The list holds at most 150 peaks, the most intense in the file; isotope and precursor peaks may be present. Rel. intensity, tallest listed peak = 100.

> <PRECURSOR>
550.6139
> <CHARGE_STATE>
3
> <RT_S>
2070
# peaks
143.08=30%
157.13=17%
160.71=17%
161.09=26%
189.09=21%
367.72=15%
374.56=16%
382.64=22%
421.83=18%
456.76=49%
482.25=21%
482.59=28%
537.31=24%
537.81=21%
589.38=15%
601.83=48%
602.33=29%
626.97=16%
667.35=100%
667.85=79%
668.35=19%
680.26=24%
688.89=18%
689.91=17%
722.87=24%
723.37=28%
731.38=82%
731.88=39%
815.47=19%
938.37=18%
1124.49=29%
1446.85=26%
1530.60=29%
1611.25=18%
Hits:
* STQMESTRVSASLPR (confidence 0.90)
Molecular formula: C66H116N22O25S | Precursor mass error: -0.2 ppm | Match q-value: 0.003 | From protein: LIM domain only protein 7 (LMO7, Q8WWI1) | Protein positions: 884-898 | Neutral mass: 1648.820 Da
Annotated peaks: 537.31 [y10++], 601.83 [y11++], 667.35 [y12++], 731.38 [y13++], 189.09 [b2], 722.87 [y13-NH3++], 161.09 [a2], 537.81 [y10++ iso1], 602.33 [y11++ iso1], 667.85 [y12++ iso1], 668.35 [y12++ iso2], 731.88 [y13++ iso1]

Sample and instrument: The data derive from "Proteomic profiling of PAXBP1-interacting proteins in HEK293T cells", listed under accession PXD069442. Biological source: Homo sapiens. The protein sample was treated with trypsin for digestion. Spectra were recorded on Orbitrap Fusion using HCD fragmentation.